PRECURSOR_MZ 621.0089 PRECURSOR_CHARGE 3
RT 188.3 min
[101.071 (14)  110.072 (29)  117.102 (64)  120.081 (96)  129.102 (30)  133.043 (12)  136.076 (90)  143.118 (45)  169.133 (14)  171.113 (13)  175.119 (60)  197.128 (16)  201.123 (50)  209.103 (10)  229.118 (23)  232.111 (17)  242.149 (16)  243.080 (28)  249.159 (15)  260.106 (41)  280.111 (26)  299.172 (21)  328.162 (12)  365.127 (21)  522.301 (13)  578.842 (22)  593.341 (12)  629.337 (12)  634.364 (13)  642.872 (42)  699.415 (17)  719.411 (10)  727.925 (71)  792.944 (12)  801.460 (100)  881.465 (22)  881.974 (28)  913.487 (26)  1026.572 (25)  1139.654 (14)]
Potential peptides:
1) VC(+57.02)FGIQLLNAVSRVER (confident)
Mods: carbamidomethylation on C2
Chemical formula: C81H137N25O23S
Theoretical neutral mass: 1860.0040 Da
Precursor mass error: +0.5 ppm
Matched intensity: 67%
Cleavages seen: 7 of 15
Protein match: Monoglyceride lipase (MGLL, Q99685)
Labelled peaks: Q immonium (101.07) | F immonium (120.08) | C(cam) immonium (133.04) | int. GI-CO (143.12) | int. GI (171.11) | y1 (175.12) | int. VE-CO (201.12) | int. VE (229.12) | a2 (232.11) | int. IQ (242.15) | b2 (260.11) | int. GIQ (299.17) | int. C(+57.02)FG (365.13) | y9 2+ (522.30) | y10 2+ (578.84) | y5-NH3 (629.34) | y11-NH3 2+ (634.36) | y11 2+ (642.87) | y12 2+ (699.42) | y13-NH3 2+ (719.41) | y13 2+ (727.93) | y14-NH3 2+ (792.94) | y14 2+ (801.46) | b8-H2O (913.49) | y9-NH3 (1026.57) | y10-NH3 (1139.65)

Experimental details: Sample organism: Homo sapiens. Sample conditions: material: primary fibroblasts; treatment: interleukin 1-beta; extract: cytoplasmic fraction; method: Q Exactive, data-dependent, label-free. The digestion used trypsin. Fragment ions were generated by HCD.